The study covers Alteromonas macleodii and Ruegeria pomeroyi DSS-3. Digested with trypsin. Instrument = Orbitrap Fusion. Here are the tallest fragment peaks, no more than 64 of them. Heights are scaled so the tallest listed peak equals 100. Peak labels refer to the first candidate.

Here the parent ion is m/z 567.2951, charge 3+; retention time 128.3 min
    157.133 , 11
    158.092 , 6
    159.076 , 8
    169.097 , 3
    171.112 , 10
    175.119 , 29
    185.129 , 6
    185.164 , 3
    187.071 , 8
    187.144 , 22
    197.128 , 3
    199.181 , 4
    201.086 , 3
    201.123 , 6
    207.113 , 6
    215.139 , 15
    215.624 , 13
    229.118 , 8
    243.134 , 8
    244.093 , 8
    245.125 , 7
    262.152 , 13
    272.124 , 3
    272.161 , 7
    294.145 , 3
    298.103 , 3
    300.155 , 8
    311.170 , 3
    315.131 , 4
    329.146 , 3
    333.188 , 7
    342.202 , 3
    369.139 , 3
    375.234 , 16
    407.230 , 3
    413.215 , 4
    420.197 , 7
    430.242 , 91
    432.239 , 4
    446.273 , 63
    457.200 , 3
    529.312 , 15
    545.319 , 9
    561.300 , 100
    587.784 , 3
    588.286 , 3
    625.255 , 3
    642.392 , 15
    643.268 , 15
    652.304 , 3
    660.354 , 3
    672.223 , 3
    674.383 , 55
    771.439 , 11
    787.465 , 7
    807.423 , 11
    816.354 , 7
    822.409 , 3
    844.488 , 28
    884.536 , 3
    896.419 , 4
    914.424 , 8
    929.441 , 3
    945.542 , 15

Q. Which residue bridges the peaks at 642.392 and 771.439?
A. The gap equals 129.047 and corresponds to glutamate (E), which has a residue mass of 129.043.

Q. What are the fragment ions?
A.
mz,ion
158.092,y1-NH3
159.076,int(SA)
175.119,y1
197.128,int(VP)
201.123,int(LD-CO)
207.113,y4-NH3^2
215.139,int(LE-CO)
215.624,y4^2
229.118,int(LD)
243.134,int(LE)
244.093,b3
272.124,int(DGV)
333.188,y3
342.202,int(VLE)
413.215,y4-NH3
430.242,y4
529.312,y5
561.300,precursor-H2O^3
642.392,y6
771.439,y7
816.354,b9
929.441,b10

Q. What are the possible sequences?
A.
1. AGN[+0.9840]GMLDGVLELVPSAR (highly likely, 95%)

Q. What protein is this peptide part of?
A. Uracil phosphoribosyltransferase (upp, Q5LPC2, Ruegeria pomeroyi), residues 81 to 97.

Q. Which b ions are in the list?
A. b3, b9 and b10.